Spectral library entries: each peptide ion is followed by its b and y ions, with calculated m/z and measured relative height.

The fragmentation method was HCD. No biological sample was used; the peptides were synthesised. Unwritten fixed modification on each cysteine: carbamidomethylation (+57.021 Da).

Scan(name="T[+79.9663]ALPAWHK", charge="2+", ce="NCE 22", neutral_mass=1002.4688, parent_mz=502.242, msms=[(147.113, 3, "y1"), (253.058, 6, "b2"), (284.172, 2, "y2"), (319.674, 8, "y5++"), (366.142, 25, "b3"), (376.216, 9, "y6++"), (411.735, 2, "y7++"), (470.251, 1, "y3"), (541.288, 1, "y4"), (638.341, 100, "y5"), (751.425, 7, "y6"), (822.462, 5, "y7"), (857.371, 1, "b7")])

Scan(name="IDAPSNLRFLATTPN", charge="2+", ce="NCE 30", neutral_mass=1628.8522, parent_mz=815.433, msms=[(133.061, 3, "y1"), (229.118, 12, "b2"), (230.114, 100, "y2"), (300.155, 5, "b3"), (331.161, 12, "y3"), (599.833, 2, "b11++"), (665.859, 3, "y12++"), (867.468, 3, "b8"), (919.500, 2, "y8"), (1127.621, 5, "b10"), (1198.658, 8, "b11"), (1233.659, 2, "y11"), (1299.706, 8, "b12"), (1330.711, 5, "y12"), (1400.753, 25, "b13"), (1401.749, 14, "y13")])

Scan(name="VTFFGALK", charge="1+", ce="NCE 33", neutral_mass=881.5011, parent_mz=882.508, msms=[(147.113, 32, "y1"), (201.123, 15, "b2"), (260.197, 44, "y2"), (331.234, 38, "y3"), (348.192, 14, "b3"), (388.255, 100, "y4"), (495.260, 6, "b4"), (535.324, 96, "y5"), (552.282, 14, "b5"), (623.319, 46, "b6"), (682.392, 61, "y6"), (736.403, 13, "b7"), (783.440, 30, "y7")])

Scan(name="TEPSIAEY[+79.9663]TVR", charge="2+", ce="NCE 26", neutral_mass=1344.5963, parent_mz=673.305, msms=[(175.119, 1, "y1"), (231.098, 7, "b2"), (558.260, 100, "y9++"), (618.265, 2, "y4"), (747.307, 4, "y5"), (818.344, 15, "y6"), (931.428, 4, "y7"), (1018.461, 4, "y8"), (1115.513, 14, "y9")])

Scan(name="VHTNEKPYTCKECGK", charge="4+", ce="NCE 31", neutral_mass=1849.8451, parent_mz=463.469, msms=[(147.113, 11, "y1"), (204.134, 12, "y2"), (237.135, 47, "b2"), (338.182, 8, "b3"), (364.165, 22, "y3"), (381.504, 25, "y9+++"), (391.170, 7, "y6++"), (424.202, 2, "y10+++"), (441.694, 14, "y7++"), (452.225, 6, "b4"), (485.243, 3, "b8++"), (493.208, 21, "y4"), (505.231, 5, "y12+++"), (523.226, 20, "y8++"), (535.767, 3, "b9++"), (538.913, 22, "y13+++"), (571.752, 100, "y9++"), (581.268, 16, "b5"), (584.599, 33, "y14+++"), (615.782, 3, "b10++"), (621.302, 17, "y5"), (635.800, 8, "y10++"), (700.321, 4, "y11++"), (709.363, 3, "b6"), (757.342, 6, "y12++"), (781.333, 15, "y6"), (807.866, 3, "y13++"), (882.381, 28, "y7"), (1045.444, 10, "y8"), (1142.497, 8, "y9")])

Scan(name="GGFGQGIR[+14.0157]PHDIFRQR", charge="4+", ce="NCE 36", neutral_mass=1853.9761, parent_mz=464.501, msms=[(115.050, 7, "b2"), (175.119, 9, "y1"), (262.119, 1, "b3"), (303.178, 3, "y2"), (303.677, 1, "y4++"), (360.219, 67, "y5++"), (417.733, 4, "y6++"), (470.269, 17, "y11+++"), (486.262, 3, "y7++"), (512.955, 14, "y12+++"), (531.962, 100, "y13+++"), (534.789, 24, "y8++"), (580.985, 18, "y14+++"), (606.347, 3, "y4"), (704.900, 4, "y11++"), (797.440, 4, "y13++")])

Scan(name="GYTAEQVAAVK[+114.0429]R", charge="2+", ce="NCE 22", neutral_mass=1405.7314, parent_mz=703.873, msms=[(175.119, 16, "y1"), (221.092, 6, "b2"), (322.140, 17, "b3"), (393.177, 5, "b4"), (417.257, 25, "y2"), (507.788, 6, "y8++"), (516.325, 26, "y3"), (522.219, 16, "b5"), (543.307, 11, "y9++"), (587.362, 47, "y4"), (593.831, 42, "y10++"), (650.278, 13, "b6"), (658.399, 100, "y5"), (675.362, 6, "y11++"), (749.346, 40, "b7"), (757.468, 42, "y6"), (820.384, 15, "b8"), (885.526, 48, "y7"), (891.421, 14, "b9"), (990.489, 16, "b10"), (1014.569, 31, "y8"), (1085.606, 16, "y9"), (1232.627, 9, "b11")])

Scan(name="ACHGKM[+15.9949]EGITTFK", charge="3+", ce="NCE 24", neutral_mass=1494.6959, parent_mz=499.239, msms=[(147.113, 17, "y1"), (232.075, 17, "b2"), (369.134, 8, "b3"), (415.668, 8, "b7++"), (496.277, 17, "y4"), (500.721, 8, "b9++"), (564.292, 25, "y10++"), (632.821, 100, "y11++"), (666.382, 17, "y6")])

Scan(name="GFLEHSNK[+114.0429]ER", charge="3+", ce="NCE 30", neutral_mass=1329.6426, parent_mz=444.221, msms=[(175.119, 18, "y1"), (205.097, 14, "b2"), (304.162, 10, "y2"), (442.720, 97, "y6++"), (507.242, 24, "y7++"), (546.299, 12, "y3"), (563.784, 100, "y8++"), (637.318, 3, "y9++"), (660.342, 18, "y4"), (747.374, 58, "y5"), (884.433, 18, "y6"), (1013.476, 5, "y7")])

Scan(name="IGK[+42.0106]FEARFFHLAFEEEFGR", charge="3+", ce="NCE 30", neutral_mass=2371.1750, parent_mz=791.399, msms=[(171.113, 4, "b2"), (341.218, 20, "b3"), (379.209, 6, "y3"), (508.251, 15, "y4"), (617.796, 6, "y10++"), (637.294, 17, "y5"), (638.335, 100, "b10++"), (694.877, 50, "b11++"), (730.396, 52, "b12++"), (766.337, 24, "y6"), (803.930, 11, "b13++"), (868.451, 9, "b14++"), (878.434, 21, "y14++"), (913.405, 61, "y7"), (932.973, 5, "b15++"), (942.955, 15, "y15++"), (984.442, 83, "y8"), (997.494, 5, "b16++"), (1016.489, 54, "y16++"), (1097.526, 47, "y9"), (1101.542, 12, "y17++"), (1130.053, 57, "y18++"), (1138.604, 38, "b9"), (1275.663, 14, "b10")])

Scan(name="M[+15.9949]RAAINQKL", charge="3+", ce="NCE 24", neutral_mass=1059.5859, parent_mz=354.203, msms=[(132.102, 2, "y1"), (188.094, 3, "b3++"), (223.613, 6, "b4++"), (251.653, 3, "y4++"), (260.197, 12, "y2"), (304.144, 3, "b2"), (308.195, 2, "y5++"), (375.181, 11, "b3"), (388.255, 5, "y3"), (446.218, 100, "b4"), (502.298, 41, "y4"), (559.302, 13, "b5"), (615.382, 3, "y5"), (673.345, 1, "b6"), (801.404, 1, "b7")])

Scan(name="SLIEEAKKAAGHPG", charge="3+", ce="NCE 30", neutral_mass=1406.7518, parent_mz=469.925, msms=[(173.092, 62, "y2"), (201.123, 29, "b2"), (310.151, 2, "y3"), (314.207, 4, "b3"), (319.174, 1, "y7++"), (367.172, 2, "y4"), (383.222, 3, "y8++"), (418.741, 6, "y9++"), (438.210, 4, "y5"), (483.262, 14, "y10++"), (509.247, 8, "y6"), (547.783, 40, "y11++"), (604.325, 100, "y12++"), (618.341, 4, "b12++"), (637.342, 8, "y7"), (660.867, 4, "y13++"), (836.474, 2, "y9"), (965.516, 2, "y10")])

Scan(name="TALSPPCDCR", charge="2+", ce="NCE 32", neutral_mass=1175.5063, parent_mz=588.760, msms=[(173.092, 39, "b2"), (175.119, 2, "y1"), (286.176, 14, "b3"), (335.150, 32, "y2"), (354.134, 15, "y5++"), (373.208, 7, "b4"), (402.660, 100, "y6++"), (446.176, 4, "y7++"), (450.177, 1, "y3"), (610.207, 4, "y4"), (707.260, 36, "y5"), (804.313, 85, "y6"), (891.345, 48, "y7"), (1004.429, 14, "y8")])

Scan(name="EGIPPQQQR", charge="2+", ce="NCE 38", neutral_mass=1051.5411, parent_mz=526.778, msms=[(175.119, 14, "y1"), (187.071, 17, "b2"), (303.178, 2, "y2"), (328.677, 40, "y5++"), (377.204, 100, "y6++"), (431.236, 6, "y3"), (559.295, 11, "y4"), (656.347, 69, "y5"), (753.400, 89, "y6")])